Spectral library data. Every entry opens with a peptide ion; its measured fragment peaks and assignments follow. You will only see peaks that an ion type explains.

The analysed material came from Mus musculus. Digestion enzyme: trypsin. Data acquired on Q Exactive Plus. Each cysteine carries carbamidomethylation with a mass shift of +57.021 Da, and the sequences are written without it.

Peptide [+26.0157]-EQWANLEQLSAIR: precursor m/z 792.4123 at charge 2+
(128.0711, 41) <a1> / (156.0658, 34) <b1> / (158.0932, 42) <y1-NH3>
(159.0915, 153) <immonium W> / (175.1190, 193) <y1> / (256.1291, 254) <a2>
(266.1134, 98) <b2-H2O> / (284.1241, 1000) <b2> / (288.2032, 61) <y2>
(359.2391, 77) <y3> / (442.2111, 42) <a3> / (446.2717, 183) <y4>
(452.1925, 66) <b3-H2O> / (453.1787, 45) <b3-NH3> / (470.2030, 204) <b3>
(523.2316, 42) <b4-H2O> / (541.2411, 148) <b4> / (559.3547, 109) <y5>
(655.2834, 60) <b5> / (670.3862, 23) <y6-NH3> / (687.4153, 182) <y6>
(768.3690, 59) <b6> / (799.4379, 22) <y7-NH3> / (816.4561, 357) <y7>
(929.5429, 258) <y8> / (1026.5565, 79) <y9-NH3> / (1043.5842, 505) <y9>
(1097.5955, 60) <y10-NH3> / (1114.6207, 559) <y10> / (1120.5424, 35) <b9-H2O>
(1121.5283, 38) <b9-NH3> / (1283.6788, 80) <y11-NH3> / (1300.7018, 600) <y11>
Estimated confidence: fairly high, 85%